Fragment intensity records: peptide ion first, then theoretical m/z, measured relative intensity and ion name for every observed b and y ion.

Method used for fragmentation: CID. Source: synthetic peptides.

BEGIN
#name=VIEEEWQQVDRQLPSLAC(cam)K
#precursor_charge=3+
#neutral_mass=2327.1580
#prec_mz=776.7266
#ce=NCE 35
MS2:
307.143,10 (y2)
338.178,40 (y6²⁺)
342.202,20 (b3)
378.181,20 (y3)
471.245,20 (b4)
536.800,50 (y9²⁺)
578.297,20 (y5)
594.314,100 (y10²⁺)
600.288,40 (b5)
643.848,60 (y11²⁺)
675.349,839 (y6)
706.844,170 (b11²⁺)
707.877,140 (y12²⁺)
786.367,20 (b6)
788.433,40 (y7)
827.415,490 (b13²⁺)
864.946,190 (y14²⁺)
914.425,40 (b7)
916.492,30 (y8)
929.467,160 (y15²⁺)
976.000,10 (b16²⁺)
993.989,230 (y16²⁺)
1011.518,20 (b17²⁺)
1042.484,40 (b8)
1058.510,999 (y17²⁺)
1091.533,30 (b18²⁺)
1115.052,40 (y18²⁺)
1141.552,40 (b9)
1256.579,20 (b10)
1653.823,10 (b13)
END

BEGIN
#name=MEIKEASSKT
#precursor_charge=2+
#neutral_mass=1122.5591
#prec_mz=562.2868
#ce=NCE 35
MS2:
248.160,40 (y2)
261.090,480 (b2)
311.656,80 (y6²⁺)
316.160,13 (b5²⁺)
335.193,40 (y3)
374.174,133 (b3)
375.703,40 (y7²⁺)
422.225,120 (y4)
432.245,466 (y8²⁺)
438.710,13 (b8²⁺)
493.262,280 (y5)
496.767,120 (y9²⁺)
502.269,999 (b4)
622.304,173 (y6)
631.312,226 (b5)
702.349,200 (b6)
750.399,213 (y7)
789.381,146 (b7)
863.483,333 (y8)
876.413,253 (b8)
992.526,53 (y9)
1004.508,67 (b9)
END

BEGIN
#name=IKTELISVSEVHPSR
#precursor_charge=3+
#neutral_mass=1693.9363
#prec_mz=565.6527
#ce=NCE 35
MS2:
175.119,20 (y1)
242.186,140 (b2)
248.635,40 (y4²⁺)
298.169,60 (y5²⁺)
343.234,20 (b3)
359.204,330 (y3)
406.206,70 (y7²⁺)
455.741,40 (y8²⁺)
472.277,20 (b4)
496.263,260 (y4)
499.257,170 (y9²⁺)
550.814,30 (b10²⁺)
555.799,180 (y10²⁺)
585.361,30 (b5)
595.331,90 (y5)
612.341,170 (y11²⁺)
668.877,140 (b12²⁺)
676.862,320 (y12²⁺)
698.445,60 (b6)
724.374,50 (y6)
727.386,999 (y13²⁺)
760.920,10 (b14²⁺)
785.477,20 (b7)
791.433,70 (y14²⁺)
811.406,150 (y7)
884.545,20 (b8)
910.474,30 (y8)
997.506,100 (y9)
1100.620,30 (b10)
1110.590,20 (y10)
1199.688,20 (b11)
END

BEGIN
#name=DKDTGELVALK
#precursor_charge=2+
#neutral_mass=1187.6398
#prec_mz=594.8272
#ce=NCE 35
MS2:
244.129,118 (b2)
260.197,71 (y2)
272.197,71 (y5²⁺)
331.234,118 (y3)
359.156,165 (b3)
429.714,35 (b8²⁺)
430.302,106 (y4)
460.204,82 (b4)
465.232,35 (b9²⁺)
517.225,35 (b5)
521.774,24 (b10²⁺)
537.314,752 (y10²⁺)
543.386,153 (y5)
646.268,47 (b6)
672.429,71 (y6)
729.451,306 (y7)
759.352,71 (b7)
830.498,517 (y8)
858.420,129 (b8)
929.457,118 (b9)
945.525,999 (y9)
1042.542,212 (b10)
END

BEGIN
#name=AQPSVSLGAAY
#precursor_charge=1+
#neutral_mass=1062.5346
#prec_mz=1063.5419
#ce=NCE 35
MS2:
570.288,20 (b6)
581.293,200 (y6)
683.372,250 (b7)
740.394,60 (b8)
811.431,559 (b9)
864.446,999 (y9)
882.468,849 (b10)
END

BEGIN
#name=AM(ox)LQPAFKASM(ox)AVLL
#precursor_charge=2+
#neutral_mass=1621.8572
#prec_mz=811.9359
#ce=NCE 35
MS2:
332.164,40 (b3)
460.222,160 (b4)
604.794,150 (b11²⁺)
628.312,50 (b6)
640.312,190 (b12²⁺)
649.359,30 (y6)
689.846,999 (b13²⁺)
702.900,20 (y13²⁺)
746.389,629 (b14²⁺)
775.381,240 (b7)
776.417,60 (y14²⁺)
848.491,50 (y8)
903.476,30 (b8)
974.513,20 (b9)
995.559,20 (y9)
1061.545,20 (b10)
1163.649,290 (y11)
1208.580,30 (b11)
1279.617,30 (b12)
1291.708,20 (y12)
1378.686,60 (b13)
1404.792,10 (y13)
END

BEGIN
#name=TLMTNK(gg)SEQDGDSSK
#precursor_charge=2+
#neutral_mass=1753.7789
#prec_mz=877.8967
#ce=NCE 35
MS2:
321.177,210 (y3)
346.180,40 (b3)
436.204,80 (y4)
447.227,60 (b4)
493.225,400 (y5)
510.245,10 (b8²⁺)
561.270,50 (b5)
574.274,20 (b9²⁺)
597.765,20 (y10²⁺)
608.252,350 (y6)
631.788,40 (b10²⁺)
654.787,140 (y11²⁺)
660.298,40 (b11²⁺)
705.311,839 (y12²⁺)
736.311,360 (y7)
770.831,999 (y13²⁺)
803.408,310 (b6)
804.844,390 (b14²⁺)
827.373,190 (y14²⁺)
865.353,240 (y8)
890.440,20 (b7)
952.385,929 (y9)
1019.483,120 (b8)
1147.541,270 (b9)
1194.523,210 (y10)
1262.568,130 (b10)
1308.566,340 (y11)
1409.614,370 (y12)
1434.617,100 (b12)
1521.649,30 (b13)
1540.654,90 (y13)
1608.681,50 (b14)
END

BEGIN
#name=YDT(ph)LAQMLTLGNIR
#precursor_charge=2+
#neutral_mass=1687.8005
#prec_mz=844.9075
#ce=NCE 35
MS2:
279.098,20 (b2)
288.203,90 (y2)
402.246,180 (y3)
459.267,669 (y4)
460.112,180 (b3)
572.352,569 (y5)
573.196,210 (b4)
615.355,70 (y11²⁺)
644.233,90 (b5)
673.399,999 (y6)
763.376,50 (y13²⁺)
772.291,180 (b6)
786.483,539 (y7)
903.332,50 (b7)
917.524,669 (y8)
1016.416,100 (b8)
1045.582,619 (y9)
1116.619,559 (y10)
1117.464,280 (b9)
1229.703,90 (y11)
1230.548,80 (b10)
1287.569,60 (b11)
1401.612,30 (b12)
1514.696,20 (b13)
END

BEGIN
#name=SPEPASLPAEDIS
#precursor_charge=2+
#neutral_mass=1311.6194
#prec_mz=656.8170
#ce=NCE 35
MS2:
219.134,20 (y2)
314.135,41 (b3)
334.161,41 (y3)
411.187,20 (b4)
463.203,20 (y4)
482.225,122 (b5)
534.241,102 (y5)
569.257,551 (b6)
631.293,591 (y6)
682.341,551 (b7)
744.377,245 (y7)
831.409,122 (y8)
850.430,41 (b9)
979.473,204 (b10)
999.499,20 (y10)
1094.500,999 (b11)
1207.584,41 (b12)
END

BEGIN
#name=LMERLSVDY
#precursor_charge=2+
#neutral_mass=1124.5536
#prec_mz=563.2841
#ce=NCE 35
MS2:
182.081,200 (y1)
245.132,80 (b2)
297.108,529 (y2)
374.174,30 (b3)
396.177,120 (y3)
415.234,30 (b7²⁺)
472.747,769 (b8²⁺)
483.209,80 (y4)
506.742,40 (y8²⁺)
530.276,70 (b4)
596.293,40 (y5)
643.360,170 (b5)
730.392,290 (b6)
752.394,60 (y6)
829.460,999 (b7)
881.436,440 (y7)
944.487,729 (b8)
1012.477,30 (y8)
END